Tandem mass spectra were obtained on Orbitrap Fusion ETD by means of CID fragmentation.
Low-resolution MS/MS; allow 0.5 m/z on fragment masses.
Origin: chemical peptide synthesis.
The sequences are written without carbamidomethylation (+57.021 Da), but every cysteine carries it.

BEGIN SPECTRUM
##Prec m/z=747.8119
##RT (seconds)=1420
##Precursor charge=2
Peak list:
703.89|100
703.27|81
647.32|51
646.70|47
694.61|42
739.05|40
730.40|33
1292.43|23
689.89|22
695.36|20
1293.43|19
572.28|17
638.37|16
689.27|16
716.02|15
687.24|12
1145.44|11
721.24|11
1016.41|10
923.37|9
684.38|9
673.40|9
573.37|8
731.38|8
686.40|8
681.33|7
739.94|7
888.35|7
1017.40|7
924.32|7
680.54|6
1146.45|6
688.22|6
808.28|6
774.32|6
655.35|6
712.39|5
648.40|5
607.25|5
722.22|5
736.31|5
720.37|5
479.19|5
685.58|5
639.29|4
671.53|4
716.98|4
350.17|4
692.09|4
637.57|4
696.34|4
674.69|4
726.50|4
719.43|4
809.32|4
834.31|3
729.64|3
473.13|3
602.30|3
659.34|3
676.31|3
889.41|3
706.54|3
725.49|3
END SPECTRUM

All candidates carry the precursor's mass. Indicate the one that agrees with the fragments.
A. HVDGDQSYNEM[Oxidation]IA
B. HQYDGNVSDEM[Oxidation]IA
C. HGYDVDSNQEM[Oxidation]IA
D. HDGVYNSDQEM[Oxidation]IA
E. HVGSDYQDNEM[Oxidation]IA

HGYDVDSNQEM[Oxidation]IA (C). Matched b and y ions by option: 9 for A, 9 for B, 17 for C, 15 for D and 9 for E.

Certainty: very high, 99%
Identified fragments:
703.27 b_12 2+ or y_6-H2O
646.70 b_11 2+
739.05 parent-H2O 2+
1292.43 b_11
1293.43 b_11 iso1
572.28 b_5
687.24 b_6
1145.44 b_10
721.24 y_6
1016.41 b_9
923.37 y_8
573.37 b_5 iso1
888.35 b_8
1017.40 b_9 iso1
924.32 y_8 iso1
1146.45 b_10 iso1
688.22 b_6 iso1
808.28 y_7
774.32 b_7
607.25 y_5
722.22 y_6 iso1
479.19 y_4
350.17 y_3
809.32 y_7 iso1
473.13 b_4
889.41 b_8 iso1